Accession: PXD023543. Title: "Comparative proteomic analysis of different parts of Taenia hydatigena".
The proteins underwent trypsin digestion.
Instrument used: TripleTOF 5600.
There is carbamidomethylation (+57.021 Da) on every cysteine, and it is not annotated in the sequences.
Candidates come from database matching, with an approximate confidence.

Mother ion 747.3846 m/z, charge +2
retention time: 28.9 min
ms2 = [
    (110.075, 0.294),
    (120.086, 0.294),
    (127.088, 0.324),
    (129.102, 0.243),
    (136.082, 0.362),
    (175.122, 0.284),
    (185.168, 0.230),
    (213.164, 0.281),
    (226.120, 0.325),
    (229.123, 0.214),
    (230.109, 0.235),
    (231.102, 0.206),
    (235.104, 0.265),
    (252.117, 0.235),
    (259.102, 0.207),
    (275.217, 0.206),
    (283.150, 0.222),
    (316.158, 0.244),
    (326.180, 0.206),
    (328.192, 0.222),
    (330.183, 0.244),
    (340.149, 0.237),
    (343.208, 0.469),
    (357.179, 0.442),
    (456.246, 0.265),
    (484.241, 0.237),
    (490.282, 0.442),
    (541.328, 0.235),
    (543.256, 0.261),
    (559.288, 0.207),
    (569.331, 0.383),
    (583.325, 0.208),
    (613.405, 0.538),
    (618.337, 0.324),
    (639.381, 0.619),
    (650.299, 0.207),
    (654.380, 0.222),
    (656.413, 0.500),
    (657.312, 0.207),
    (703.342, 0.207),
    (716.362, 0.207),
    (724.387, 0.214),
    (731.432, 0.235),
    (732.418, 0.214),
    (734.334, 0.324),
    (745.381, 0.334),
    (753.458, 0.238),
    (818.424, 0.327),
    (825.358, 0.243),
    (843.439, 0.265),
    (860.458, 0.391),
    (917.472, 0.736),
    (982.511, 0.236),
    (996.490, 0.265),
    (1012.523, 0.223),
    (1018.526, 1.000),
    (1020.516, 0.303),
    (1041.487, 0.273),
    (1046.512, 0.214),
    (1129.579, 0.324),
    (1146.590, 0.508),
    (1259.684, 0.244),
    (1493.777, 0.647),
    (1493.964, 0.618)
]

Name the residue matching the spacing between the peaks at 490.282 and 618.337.
The spacing of 128.055 matches glutamine (Q), whose residue mass is 128.059.

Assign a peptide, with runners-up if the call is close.
FSLQTGEIQFPAR
Posterior probability: 0.90

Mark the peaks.
- y1, 175.122
- y3, 343.208
- y4, 490.282
- y5, 618.337
- y6, 731.432
- y7, 860.458
- y8, 917.472
- y9, 1018.526
- y10, 1146.590
- y11, 1259.684
- b2, 235.104
- y3-NH3, 326.180
- y7-NH3, 843.439
- y10-NH3, 1129.579
- b3-H2O, 330.183
- b5-H2O, 559.288
- prec, 1493.777